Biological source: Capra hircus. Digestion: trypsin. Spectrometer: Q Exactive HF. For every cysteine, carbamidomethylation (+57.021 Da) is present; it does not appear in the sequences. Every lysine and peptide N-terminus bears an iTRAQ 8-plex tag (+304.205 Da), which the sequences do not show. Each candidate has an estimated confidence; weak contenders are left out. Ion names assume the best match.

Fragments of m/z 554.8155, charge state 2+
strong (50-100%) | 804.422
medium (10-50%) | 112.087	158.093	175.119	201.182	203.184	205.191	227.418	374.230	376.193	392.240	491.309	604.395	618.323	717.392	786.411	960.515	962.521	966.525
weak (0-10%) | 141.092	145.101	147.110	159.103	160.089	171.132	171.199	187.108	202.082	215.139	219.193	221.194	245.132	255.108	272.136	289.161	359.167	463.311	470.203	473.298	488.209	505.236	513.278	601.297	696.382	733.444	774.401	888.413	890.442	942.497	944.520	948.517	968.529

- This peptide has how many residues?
  The peptide is 7 residues long.

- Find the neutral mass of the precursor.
  Evaluating 2 × (m/z − 1.00728) gives 1107.616 Da.

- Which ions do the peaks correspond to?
  112.087 R-NH3 immonium
158.093 y1-NH3
175.119 y1
272.136 y2-NH3
289.161 y2
359.167 y3-NH3
376.193 y3
392.240 b1
463.311 a2
473.298 b2-H2O
488.209 y4-NH3
491.309 b2
505.236 y4
601.297 y5-NH3
604.395 b3
618.323 y5
717.392 y6
733.444 b4

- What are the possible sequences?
  SVLESNR [90%] or SVIESNR [10%]

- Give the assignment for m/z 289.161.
  The m/z 289.161 peak is y2, meaning the last 2 residues (NR), charge 1+.